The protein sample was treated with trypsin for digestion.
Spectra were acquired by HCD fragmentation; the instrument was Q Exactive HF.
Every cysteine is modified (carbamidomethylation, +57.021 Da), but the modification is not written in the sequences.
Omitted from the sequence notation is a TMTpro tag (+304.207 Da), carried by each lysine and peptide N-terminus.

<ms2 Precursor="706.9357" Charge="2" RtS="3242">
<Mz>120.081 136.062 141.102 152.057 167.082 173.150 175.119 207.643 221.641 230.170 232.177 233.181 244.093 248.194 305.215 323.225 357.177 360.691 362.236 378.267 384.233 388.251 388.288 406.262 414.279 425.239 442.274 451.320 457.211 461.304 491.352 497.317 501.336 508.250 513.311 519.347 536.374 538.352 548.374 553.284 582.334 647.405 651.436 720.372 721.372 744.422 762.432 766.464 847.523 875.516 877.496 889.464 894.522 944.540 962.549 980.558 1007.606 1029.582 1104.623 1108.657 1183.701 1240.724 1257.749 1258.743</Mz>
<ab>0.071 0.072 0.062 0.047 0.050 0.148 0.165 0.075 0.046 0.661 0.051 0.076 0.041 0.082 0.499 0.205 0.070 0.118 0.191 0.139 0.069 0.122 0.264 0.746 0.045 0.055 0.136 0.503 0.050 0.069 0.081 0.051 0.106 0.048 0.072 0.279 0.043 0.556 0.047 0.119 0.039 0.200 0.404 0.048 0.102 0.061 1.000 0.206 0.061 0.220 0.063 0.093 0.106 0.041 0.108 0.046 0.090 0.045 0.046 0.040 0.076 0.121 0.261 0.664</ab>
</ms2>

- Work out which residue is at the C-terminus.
  Residue: lysine (K).

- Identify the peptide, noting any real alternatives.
  TIQDISK [near certain, 99%]

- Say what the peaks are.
  451.320	y1 +K
538.352	y2 +S
651.436	y3 +I
766.464	y4 +D
894.522	y5 +Q
1007.606	y6 +I
406.262	b1 +T
519.347	b2 +I
647.405	b3 +Q
762.432	b4 +D
875.516	b5 +I
962.549	b6 +S
877.496	y5-NH3
501.336	b2-H2O
744.422	b4-H2O
944.540	b6-H2O
378.267	a1
491.352	a2
847.523	a5
244.093	internal QD
357.177	internal IQD
305.215	tag ion

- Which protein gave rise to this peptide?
  CD177 antigen (Cd177, Q8R2S8), residues 409 to 415.